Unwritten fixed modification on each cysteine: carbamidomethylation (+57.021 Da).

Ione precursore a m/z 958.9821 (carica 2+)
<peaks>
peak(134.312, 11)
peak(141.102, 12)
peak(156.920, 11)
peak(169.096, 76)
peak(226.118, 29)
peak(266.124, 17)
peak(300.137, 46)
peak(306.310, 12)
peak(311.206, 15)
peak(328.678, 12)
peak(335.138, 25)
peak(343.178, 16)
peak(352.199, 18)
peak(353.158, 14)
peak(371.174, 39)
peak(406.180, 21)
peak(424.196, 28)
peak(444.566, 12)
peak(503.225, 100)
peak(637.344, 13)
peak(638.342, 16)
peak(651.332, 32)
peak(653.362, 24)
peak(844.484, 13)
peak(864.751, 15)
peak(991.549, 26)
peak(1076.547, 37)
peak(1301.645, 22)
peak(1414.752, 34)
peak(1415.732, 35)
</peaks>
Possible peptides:
1) AGHSAPAKGDLAPGAIPAMAGG - fairly confident
Mods: none | Precursor mass error: -4.1 ppm | Backbone bonds with an ion: 8 of 21 | Protein's organism: Nitrospira moscoviensis | Precursor neutral mass: 1915.950 Da | Termini: one end was not made by the enzyme | Residues whose order the peaks leave open: A1-H3, P6-A12, P13-A15, M19-G22
Identified fragments:
141.102,internal AP-28
169.096,internal AP
226.118,internal APG
266.124,b_3
300.137,internal PAM
335.138,y_4
353.158,b_4
371.174,internal PAMA
406.180,y_5
424.196,b_5
503.225,y_6
651.332,b_15^2
1076.547,b_12
1301.645,b_15
1414.752,b_16

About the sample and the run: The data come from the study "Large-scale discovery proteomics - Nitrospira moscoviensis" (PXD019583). The specimen is from Nitrospira moscoviensis. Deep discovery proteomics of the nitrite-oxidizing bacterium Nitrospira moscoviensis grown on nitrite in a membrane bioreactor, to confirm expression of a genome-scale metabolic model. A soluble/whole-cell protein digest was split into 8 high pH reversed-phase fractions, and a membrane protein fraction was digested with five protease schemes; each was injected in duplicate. Sample conditions: run type: fraction series; strain: M-1; genome: NZ_CP011801.1; material: cells; medium: NOB mineral salts medium with nitrite; setting: membrane bioreactor, steady state; extract: soluble protein fraction, high pH reversed-phase fractionated; fraction: high pH fraction 5. Protein digestion was performed with trypsin. The mass spectrometer used for acquisition was Q Exactive.